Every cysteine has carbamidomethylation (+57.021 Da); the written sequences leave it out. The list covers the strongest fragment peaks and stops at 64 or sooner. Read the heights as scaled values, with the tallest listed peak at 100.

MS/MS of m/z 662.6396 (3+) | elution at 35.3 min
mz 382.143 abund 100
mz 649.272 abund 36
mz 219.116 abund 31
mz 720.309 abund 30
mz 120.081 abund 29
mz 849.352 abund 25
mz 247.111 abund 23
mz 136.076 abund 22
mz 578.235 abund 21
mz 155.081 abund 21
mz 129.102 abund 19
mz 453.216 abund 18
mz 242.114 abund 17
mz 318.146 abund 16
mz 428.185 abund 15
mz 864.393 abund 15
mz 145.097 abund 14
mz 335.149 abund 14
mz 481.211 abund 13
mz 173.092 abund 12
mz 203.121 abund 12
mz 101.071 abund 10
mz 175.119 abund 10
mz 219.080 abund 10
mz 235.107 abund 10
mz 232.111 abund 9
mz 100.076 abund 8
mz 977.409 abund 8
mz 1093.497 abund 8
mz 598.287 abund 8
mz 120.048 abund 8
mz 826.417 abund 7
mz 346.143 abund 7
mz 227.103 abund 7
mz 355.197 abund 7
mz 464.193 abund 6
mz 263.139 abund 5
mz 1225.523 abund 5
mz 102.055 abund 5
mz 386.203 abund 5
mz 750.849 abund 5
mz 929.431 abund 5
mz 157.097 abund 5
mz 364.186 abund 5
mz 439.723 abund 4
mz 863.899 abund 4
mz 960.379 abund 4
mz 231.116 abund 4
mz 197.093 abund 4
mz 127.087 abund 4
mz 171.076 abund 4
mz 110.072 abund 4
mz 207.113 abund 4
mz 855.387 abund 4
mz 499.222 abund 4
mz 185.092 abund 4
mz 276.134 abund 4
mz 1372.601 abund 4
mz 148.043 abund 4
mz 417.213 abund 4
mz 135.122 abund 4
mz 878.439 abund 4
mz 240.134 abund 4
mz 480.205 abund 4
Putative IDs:
#1 ATSPEKFTFQEAANECR - 0.99
Precursor mass error: +1.0 ppm
Backbone bonds with an ion: 13 of 16
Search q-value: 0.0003
Source protein: Aggrecan core protein (Acan, Q61282)
Species: Mus musculus
Specificity: one end was not made by the enzyme
Order not shown by the fragments: A1-T2, P4-E5, T8-F9
Ion assignments: 175.12 [y1+] | 335.15 [y2+] | 464.19 [y3+] | 578.24 [y4+] | 649.27 [y5+] | 720.31 [y6+] | 849.35 [y7+] | 977.41 [y8+] | 1225.52 [y10+] | 1372.60 [y11+] | 750.85 [y12++] | 863.90 [y14++] | 173.09 [b2+] | 960.38 [y8-NH3+] | 480.21 [y8-H2O++] | 855.39 [y14-NH3++] | 155.08 [b2-H2O+] | 242.11 [b3-H2O+] | 145.10 [a2+] | 355.20 [int PEK] | 101.07 [immonium Q] | 102.06 [immonium E] | 120.08 [immonium F]

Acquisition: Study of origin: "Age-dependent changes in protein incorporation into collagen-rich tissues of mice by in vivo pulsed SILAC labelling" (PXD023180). Biological source: Mus musculus. Recorded for this sample: treatment: pulsed SILAC heavy lysine diet. The sample was digested using trypsin. Fragmentation mode: HCD.